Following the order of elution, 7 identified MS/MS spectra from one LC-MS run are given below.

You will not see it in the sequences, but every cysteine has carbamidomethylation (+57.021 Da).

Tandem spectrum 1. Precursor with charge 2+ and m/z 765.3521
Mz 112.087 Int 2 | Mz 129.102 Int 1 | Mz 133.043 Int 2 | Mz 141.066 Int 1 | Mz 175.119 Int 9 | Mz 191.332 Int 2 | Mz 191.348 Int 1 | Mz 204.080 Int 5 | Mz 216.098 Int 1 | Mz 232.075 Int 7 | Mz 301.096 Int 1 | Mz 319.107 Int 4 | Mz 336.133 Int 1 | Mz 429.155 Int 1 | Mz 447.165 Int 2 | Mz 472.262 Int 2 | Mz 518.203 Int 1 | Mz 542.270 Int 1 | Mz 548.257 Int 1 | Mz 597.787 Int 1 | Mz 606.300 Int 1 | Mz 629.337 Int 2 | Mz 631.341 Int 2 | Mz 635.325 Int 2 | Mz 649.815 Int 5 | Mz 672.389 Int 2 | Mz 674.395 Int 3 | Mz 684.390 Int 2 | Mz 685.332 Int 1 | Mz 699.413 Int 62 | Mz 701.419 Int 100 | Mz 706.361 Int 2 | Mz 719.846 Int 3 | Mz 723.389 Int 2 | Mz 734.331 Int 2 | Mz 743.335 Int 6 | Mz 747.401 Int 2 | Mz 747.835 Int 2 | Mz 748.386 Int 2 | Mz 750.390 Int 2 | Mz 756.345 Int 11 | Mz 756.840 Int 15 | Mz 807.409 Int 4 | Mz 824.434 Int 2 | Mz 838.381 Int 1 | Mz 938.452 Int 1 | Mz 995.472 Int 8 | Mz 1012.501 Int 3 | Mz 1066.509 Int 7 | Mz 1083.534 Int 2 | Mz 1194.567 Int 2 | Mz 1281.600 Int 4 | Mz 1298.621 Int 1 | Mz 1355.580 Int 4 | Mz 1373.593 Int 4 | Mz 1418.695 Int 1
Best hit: CASQAGMTAYGTRR
Confidence: 0.99
Modified residues: only the fixed ones
Matched intensity: 36%
Cleavages seen: 8 of 13
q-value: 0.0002
Protein match: Calponin-3 (CNN3, Q15417)
Ion assignments:
756.840: p-NH3++
756.345: p-H2O++
175.119: y1
995.472: y9-NH3
232.075: b2
1066.509: y10-NH3
204.080: a2
649.815: y12++
319.107: b3
1281.600: y12-NH3
807.409: y7-NH3
1355.580: b13
1012.501: y9
1083.534: y10
472.262: y4-NH3
133.043: a1
706.361: y6-NH3
1194.567: y11-NH3
112.087: imm(R-NH3)
447.165: b4
635.325: y5-NH3
723.389: y6
824.434: y7
518.203: b5
542.270: y10++
429.155: b4-H2O
938.452: y8-NH3
301.096: b3-H2O
597.787: y11-NH3++
685.332: y13++
1298.621: y12
606.300: y11++

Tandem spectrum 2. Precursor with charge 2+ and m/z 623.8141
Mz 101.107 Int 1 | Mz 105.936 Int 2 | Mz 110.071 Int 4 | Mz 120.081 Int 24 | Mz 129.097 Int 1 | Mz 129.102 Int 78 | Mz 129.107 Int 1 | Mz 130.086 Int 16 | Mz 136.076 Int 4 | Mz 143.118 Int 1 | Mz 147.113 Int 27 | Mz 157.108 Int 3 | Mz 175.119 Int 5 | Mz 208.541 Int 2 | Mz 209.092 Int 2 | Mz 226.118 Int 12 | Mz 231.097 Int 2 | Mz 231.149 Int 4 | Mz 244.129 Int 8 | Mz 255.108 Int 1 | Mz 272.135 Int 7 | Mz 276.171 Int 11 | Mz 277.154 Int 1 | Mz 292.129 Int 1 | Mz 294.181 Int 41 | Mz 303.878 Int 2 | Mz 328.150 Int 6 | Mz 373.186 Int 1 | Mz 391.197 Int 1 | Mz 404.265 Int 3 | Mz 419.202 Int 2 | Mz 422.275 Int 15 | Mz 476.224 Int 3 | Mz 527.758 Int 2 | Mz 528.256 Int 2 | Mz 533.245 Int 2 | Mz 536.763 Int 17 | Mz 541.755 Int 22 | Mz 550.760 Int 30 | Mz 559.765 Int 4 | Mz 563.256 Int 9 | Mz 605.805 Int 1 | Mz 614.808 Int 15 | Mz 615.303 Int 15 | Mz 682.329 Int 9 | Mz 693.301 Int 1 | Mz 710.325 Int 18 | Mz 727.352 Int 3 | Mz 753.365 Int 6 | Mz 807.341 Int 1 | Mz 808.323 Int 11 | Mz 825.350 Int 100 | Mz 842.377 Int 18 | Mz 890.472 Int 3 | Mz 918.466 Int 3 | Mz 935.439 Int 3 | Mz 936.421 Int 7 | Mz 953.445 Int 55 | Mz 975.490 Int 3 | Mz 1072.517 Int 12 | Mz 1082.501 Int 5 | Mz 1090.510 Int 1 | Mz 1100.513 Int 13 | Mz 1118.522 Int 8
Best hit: RDFGSFDKFK
Confidence: 0.99
Modified residues: none
Matched intensity: 85%
Cleavages seen: 9 of 9
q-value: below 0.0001
Protein match: Superoxide dismutase [Mn], mitochondrial (SOD2, P04179)
Ion assignments:
825.350: b7
129.102: y1-H2O
953.445: b8
294.181: y2
550.760: b9++
147.113: y1
120.081: imm(F)
541.755: b9-H2O++
710.325: b6
536.763: y9-H2O++
130.086: y1-NH3
615.303: p-NH3++
614.808: p-H2O++
422.275: y3
1100.513: b9
1072.517: a9
808.323: b7-NH3
276.171: y2-H2O
682.329: a6
563.256: b5
244.129: int(DK)
936.421: b8-NH3
272.135: b2
1082.501: b9-H2O
404.265: y3-H2O
975.490: y8
935.439: b8-H2O
476.224: b4
419.202: b3
101.107: imm(K)
391.197: int(FDK)
807.341: b7-H2O
1090.510: y9
277.154: y2-NH3
693.301: b6-NH3
292.129: int(FGS)
255.108: b2-NH3

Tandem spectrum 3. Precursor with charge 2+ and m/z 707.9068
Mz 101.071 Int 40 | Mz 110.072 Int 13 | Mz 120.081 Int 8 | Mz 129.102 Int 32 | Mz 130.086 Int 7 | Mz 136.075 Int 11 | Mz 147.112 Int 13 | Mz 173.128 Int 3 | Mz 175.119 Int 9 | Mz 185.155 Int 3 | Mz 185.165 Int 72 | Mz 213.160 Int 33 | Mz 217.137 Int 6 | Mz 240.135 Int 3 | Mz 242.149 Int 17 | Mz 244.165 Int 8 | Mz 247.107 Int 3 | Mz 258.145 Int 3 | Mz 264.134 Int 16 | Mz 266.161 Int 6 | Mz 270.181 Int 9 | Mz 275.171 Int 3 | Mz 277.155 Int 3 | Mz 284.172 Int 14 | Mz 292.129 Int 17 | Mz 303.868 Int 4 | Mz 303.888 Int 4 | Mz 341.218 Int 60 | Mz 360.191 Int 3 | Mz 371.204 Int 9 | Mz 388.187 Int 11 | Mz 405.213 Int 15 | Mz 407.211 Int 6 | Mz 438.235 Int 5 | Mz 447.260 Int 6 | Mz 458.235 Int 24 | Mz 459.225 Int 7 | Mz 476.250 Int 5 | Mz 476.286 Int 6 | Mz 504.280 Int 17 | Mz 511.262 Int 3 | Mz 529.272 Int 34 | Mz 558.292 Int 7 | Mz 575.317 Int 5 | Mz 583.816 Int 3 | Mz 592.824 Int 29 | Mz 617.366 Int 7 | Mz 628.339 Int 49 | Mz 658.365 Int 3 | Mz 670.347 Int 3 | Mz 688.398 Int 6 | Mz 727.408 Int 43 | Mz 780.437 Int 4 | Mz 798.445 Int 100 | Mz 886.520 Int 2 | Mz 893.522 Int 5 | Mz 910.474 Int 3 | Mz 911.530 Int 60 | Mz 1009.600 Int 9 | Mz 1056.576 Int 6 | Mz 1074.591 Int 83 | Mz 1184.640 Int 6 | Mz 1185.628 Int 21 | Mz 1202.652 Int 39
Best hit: VIQYLAVVASSHK
Confidence: 0.99
Modified residues: none
Matched intensity: 89%
Cleavages seen: 12 of 12
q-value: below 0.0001
Protein match: Myosin-11 (MYH11, P35749)
Ion assignments:
798.445: y8
1074.591: y10
185.165: a2
341.218: b3
911.530: y9
628.339: y6
727.408: y7
101.071: imm(Q)
1202.652: y11
529.272: y5
213.160: b2
129.102: y1-H2O
592.824: y11-H2O++
458.235: y4
1185.628: y11-NH3
292.129: int(QY)
504.280: b4
242.149: int(IQ)
264.134: int(QY-CO)
405.213: int(IQY)
284.172: y2
110.072: imm(H)
147.112: y1
136.075: imm(Y)
270.181: int(AVV)
371.204: y3
617.366: b5
130.086: y1-NH3
476.286: a4
447.260: y9-H2O++
688.398: b6
1056.576: y10-H2O
266.161: y2-H2O
1184.640: y11-H2O
476.250: int(QYLA)
893.522: y9-H2O
780.437: y8-H2O
511.262: y5-H2O
240.135: int(VAS-H2O)
277.155: int(YL)
658.365: y12++
258.145: int(VAS)

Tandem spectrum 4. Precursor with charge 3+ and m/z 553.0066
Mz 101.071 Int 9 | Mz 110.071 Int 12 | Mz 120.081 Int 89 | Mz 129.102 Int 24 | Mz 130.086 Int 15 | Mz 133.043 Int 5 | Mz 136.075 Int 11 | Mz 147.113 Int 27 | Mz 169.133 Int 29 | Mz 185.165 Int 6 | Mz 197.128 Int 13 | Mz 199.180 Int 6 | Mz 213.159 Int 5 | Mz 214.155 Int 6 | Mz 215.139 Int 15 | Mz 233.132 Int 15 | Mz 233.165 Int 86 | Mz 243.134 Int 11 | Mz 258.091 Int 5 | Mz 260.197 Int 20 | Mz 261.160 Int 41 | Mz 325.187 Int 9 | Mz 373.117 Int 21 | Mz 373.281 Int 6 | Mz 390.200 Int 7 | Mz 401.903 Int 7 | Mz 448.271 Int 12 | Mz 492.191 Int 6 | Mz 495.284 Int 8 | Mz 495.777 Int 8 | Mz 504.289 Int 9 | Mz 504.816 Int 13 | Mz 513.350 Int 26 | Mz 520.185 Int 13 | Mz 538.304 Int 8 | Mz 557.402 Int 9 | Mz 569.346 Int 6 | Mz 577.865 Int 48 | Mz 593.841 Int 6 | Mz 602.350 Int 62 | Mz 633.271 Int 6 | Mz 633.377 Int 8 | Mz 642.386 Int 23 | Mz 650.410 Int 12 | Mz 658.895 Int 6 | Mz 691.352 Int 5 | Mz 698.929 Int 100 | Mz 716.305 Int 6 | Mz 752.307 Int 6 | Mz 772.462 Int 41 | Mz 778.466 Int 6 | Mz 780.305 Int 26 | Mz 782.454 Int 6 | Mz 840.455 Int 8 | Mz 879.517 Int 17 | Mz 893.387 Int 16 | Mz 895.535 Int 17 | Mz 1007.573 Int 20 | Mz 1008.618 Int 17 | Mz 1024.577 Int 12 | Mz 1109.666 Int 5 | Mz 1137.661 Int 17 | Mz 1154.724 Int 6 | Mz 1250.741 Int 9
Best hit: LFLEPTRKDIALLK
Confidence: 0.99
Modified residues: none
Matched intensity: 52%
Cleavages seen: 8 of 13
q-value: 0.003
Protein match: Plasminogen (PLG, P00747)
Ion assignments:
698.929: y12++
120.081: imm(F)
233.165: a2
577.865: y10++
261.160: b2
772.462: y13++
147.113: y1
129.102: y1-H2O
642.386: y11++
260.197: y2
215.139: int(LE-CO)
130.086: y1-NH3
243.134: int(LE)
557.402: y5
633.377: y11-H2O++
840.455: b7-NH3
390.200: int(FLE)
1154.724: y10
373.281: y3
Apparently also in the isolation window: M(+15.99)IPCDFLIPVQTQHPIRK (4+, m/z 553.05): y4 513.350, y5 650.410, y6 778.466, b6 780.305, y7 879.517, b7 893.387, y8 1007.573

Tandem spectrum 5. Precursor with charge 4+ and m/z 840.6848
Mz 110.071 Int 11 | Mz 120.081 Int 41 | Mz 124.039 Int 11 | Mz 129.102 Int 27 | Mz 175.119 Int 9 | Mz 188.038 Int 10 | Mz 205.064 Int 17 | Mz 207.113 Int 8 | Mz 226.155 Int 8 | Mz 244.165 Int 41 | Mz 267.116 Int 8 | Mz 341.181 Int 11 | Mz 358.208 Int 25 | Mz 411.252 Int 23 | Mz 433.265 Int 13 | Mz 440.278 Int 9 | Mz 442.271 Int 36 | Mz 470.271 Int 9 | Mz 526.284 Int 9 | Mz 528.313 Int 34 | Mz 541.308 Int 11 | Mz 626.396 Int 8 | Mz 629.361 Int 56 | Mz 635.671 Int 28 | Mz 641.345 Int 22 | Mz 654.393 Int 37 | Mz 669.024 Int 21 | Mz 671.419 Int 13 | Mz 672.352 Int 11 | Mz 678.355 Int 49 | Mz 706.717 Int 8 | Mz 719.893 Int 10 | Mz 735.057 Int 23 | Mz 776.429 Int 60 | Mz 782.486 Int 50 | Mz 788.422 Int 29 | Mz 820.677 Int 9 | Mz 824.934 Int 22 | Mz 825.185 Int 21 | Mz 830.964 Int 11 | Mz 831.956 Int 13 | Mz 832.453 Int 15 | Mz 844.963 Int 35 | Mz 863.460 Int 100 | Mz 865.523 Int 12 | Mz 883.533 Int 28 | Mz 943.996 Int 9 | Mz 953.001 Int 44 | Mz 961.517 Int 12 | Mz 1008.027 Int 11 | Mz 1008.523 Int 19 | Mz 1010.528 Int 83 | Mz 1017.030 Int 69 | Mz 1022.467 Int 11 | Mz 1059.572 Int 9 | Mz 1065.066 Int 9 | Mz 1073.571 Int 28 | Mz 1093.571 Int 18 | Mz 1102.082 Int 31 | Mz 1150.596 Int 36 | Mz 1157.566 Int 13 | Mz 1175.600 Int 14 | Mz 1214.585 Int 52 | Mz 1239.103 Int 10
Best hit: ARLEALKTPGTWNHITDQIGM(+15.99)FSFTGLNPK
Confidence: 0.99
Modified residues: oxidation on M21
Matched intensity: 79%
Cleavages seen: 19 of 29
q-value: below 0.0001
Protein match: Aspartate aminotransferase, cytoplasmic (GOT1, P17174)
Ion assignments:
863.460: y8
1010.528: y9
1017.030: b18++
776.429: y7
629.361: y6
1214.585: y11
782.486: b7
678.355: b18+++
953.001: b17++
244.165: y2
120.081: imm(F)
654.393: b6
442.271: b8++
844.963: b15++
528.313: y5
1102.082: b20++
788.422: b14++
1073.571: b19++
883.533: b8
635.671: b17+++
129.102: y1-H2O
358.208: y3
735.057: b20+++
1008.523: b18-NH3++
1093.571: b20-NH3++
205.064: int(GM(+15.99))
1175.600: b21++
433.265: b8-H2O++
1157.566: y10
865.523: b8-H2O
341.181: y3-NH3
541.308: b5
1008.027: b18-H2O++
110.071: imm(H)
719.893: b13++
1239.103: y22++
470.271: b4
943.996: b17-H2O++
1065.066: b19-NH3++
626.396: a6
226.155: y2-H2O

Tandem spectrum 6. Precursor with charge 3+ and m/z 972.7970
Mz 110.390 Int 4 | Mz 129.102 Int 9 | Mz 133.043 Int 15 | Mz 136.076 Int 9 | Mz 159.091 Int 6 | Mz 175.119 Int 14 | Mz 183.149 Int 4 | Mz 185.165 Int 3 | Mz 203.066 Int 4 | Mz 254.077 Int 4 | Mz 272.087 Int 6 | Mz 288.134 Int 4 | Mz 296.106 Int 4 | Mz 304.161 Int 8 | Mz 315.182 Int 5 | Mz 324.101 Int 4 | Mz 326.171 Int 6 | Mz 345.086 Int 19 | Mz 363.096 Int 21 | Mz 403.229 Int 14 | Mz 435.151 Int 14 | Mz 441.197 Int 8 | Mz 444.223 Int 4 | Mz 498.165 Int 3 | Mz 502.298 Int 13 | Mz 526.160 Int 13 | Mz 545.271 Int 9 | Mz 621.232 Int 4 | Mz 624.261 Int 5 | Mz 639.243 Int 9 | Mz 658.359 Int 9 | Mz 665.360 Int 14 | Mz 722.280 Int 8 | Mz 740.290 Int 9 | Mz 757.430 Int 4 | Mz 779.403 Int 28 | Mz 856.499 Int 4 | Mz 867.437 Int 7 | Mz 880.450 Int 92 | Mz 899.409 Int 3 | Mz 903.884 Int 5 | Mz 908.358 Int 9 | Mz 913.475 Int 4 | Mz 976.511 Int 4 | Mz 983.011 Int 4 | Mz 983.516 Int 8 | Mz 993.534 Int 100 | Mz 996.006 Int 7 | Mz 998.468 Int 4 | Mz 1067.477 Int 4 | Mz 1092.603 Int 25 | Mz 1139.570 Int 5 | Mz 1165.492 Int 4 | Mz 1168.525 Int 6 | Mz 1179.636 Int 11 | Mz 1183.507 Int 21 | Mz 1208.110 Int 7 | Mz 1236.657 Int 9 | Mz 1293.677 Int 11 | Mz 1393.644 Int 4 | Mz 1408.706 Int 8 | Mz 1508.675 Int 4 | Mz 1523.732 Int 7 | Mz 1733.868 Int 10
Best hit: DSCYLTWKEPLDDGGSVITNYVVER
Confidence: 0.99
Modified residues: only the fixed ones
Matched intensity: 85%
Cleavages seen: 21 of 24
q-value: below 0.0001
Protein match: Titin (TTN, Q8WZ42)
Ion assignments:
993.534: y8
880.450: y7
779.403: y6
1092.603: y9
1183.507: b9
363.096: b3
345.086: b3-H2O
133.043: imm(C(cam))
175.119: y1
665.360: y5
403.229: y3
502.298: y4
526.160: b4
1293.677: y12
1179.636: y10
1733.868: y16
136.076: imm(Y)
908.358: b7-H2O
639.243: b5
740.290: b6
545.271: int(TWKE)
1236.657: y11
304.161: y2
722.280: b6-H2O
441.197: int(PLDD)
1408.706: y13
867.437: y16++
1523.732: y14
996.006: y18++
326.171: int(PLD)
159.091: imm(W)
903.884: b16-H2O++
315.182: int(WK)
1139.570: y20++
444.223: int(WKE)
324.101: int(CY)
288.134: int(TW)
1393.644: b11
976.511: y8-NH3
296.106: int(CY-CO)
1165.492: b9-H2O
621.232: b5-H2O
203.066: b2
1508.675: b12
498.165: a4

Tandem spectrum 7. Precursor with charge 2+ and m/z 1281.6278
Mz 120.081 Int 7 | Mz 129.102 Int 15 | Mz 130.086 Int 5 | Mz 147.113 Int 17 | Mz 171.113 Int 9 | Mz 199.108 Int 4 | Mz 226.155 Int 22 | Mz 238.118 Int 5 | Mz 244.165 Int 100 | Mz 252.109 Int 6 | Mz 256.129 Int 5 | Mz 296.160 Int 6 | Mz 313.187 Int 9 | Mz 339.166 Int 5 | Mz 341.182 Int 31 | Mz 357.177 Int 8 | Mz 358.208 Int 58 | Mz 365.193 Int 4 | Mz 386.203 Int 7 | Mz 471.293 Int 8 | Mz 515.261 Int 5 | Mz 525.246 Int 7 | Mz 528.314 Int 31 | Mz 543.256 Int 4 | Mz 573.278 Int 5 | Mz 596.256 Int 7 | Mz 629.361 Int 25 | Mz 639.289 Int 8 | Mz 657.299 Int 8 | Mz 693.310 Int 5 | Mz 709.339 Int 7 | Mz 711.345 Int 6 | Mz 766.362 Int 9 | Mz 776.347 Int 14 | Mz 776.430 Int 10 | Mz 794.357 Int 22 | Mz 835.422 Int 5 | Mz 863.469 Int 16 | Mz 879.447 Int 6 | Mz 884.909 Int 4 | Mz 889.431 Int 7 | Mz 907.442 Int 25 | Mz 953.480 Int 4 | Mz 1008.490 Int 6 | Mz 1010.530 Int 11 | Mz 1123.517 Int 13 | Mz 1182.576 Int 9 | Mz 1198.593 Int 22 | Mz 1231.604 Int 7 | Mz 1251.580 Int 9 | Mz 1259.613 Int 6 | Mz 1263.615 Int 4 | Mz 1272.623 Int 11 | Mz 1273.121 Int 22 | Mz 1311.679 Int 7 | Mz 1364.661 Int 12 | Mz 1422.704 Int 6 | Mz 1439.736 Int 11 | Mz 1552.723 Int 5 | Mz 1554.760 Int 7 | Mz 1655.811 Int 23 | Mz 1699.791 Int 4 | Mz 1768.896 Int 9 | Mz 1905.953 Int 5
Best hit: TPGTWNHITDQIGMFSFTGLNPK
Confidence: 0.99
Modified residues: none
Matched intensity: 93%
Cleavages seen: 21 of 22
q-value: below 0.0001
Protein match: Aspartate aminotransferase, cytoplasmic (GOT1, P17174)
Ion assignments:
244.165: y2
358.208: y3
341.182: y3-NH3
528.314: y5
629.361: y6
907.442: b8
1655.811: y15
794.357: b7
1198.593: y11
1273.121: p-NH3++
226.155: y2-H2O
147.113: y1
863.469: y8
129.102: y1-H2O
776.347: b7-H2O
1123.517: b10
1364.661: b12
1439.736: y13
1272.623: p-H2O++
1010.530: y9
776.430: y7
1251.580: b11
1768.896: y16
766.362: a7
171.113: a2
1182.576: y21++
471.293: y4
657.299: b6
357.177: b4
639.289: b6-H2O
120.081: imm(F)
889.431: b8-H2O
1311.679: y12
525.246: b5-H2O
386.203: int(TGLN)
1554.760: y14
711.345: b13++
252.109: int(NH)
879.447: a8
1422.704: y13-NH3
1008.490: b9
130.086: y1-NH3
515.261: a5
238.118: b3-H2O
1552.723: b14
693.310: int(PGTWNH)
1905.953: y17
256.129: b3
339.166: b4-H2O
543.256: b5
884.909: b16-H2O++
953.480: y17++
1699.791: b15
365.193: int(NHI)
199.108: b2

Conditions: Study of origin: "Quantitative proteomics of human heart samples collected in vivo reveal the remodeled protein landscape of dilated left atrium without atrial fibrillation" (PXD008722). Species sampled: Homo sapiens. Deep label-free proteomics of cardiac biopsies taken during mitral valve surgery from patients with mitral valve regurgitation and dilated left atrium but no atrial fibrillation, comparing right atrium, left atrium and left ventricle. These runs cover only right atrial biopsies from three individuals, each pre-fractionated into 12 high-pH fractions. Sample details: material: right atrium biopsy; clinical group: mitral valve regurgitation; fraction: 6. Proteolysis was carried out with trypsin. Mass spectrometer Q Exactive, fragmentation HCD.